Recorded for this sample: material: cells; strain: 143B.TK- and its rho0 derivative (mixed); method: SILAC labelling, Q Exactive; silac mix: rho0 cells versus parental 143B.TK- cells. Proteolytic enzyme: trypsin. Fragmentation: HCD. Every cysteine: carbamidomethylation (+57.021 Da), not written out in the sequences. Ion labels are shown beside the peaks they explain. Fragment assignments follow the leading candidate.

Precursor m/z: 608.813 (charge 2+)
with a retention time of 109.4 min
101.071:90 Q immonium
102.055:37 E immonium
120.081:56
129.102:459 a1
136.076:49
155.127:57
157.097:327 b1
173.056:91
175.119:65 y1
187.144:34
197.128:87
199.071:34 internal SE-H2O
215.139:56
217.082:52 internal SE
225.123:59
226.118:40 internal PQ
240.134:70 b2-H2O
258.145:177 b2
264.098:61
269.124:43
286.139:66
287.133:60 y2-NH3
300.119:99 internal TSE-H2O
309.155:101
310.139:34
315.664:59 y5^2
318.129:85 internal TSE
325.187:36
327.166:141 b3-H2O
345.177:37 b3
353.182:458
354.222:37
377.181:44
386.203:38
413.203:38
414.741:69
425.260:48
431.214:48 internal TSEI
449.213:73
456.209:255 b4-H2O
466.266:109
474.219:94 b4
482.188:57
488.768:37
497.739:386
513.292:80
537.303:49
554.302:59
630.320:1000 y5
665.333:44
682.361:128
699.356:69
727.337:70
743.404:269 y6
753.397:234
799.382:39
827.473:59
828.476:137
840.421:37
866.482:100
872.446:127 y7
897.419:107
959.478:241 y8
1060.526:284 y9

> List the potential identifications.
1) (carb)-ITSEIPQTER - 99%

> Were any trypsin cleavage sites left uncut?
No, none.

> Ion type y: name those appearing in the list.
y1, y5, y6, y7, y8 and y9.

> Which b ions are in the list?
b1, b2, b3 and b4.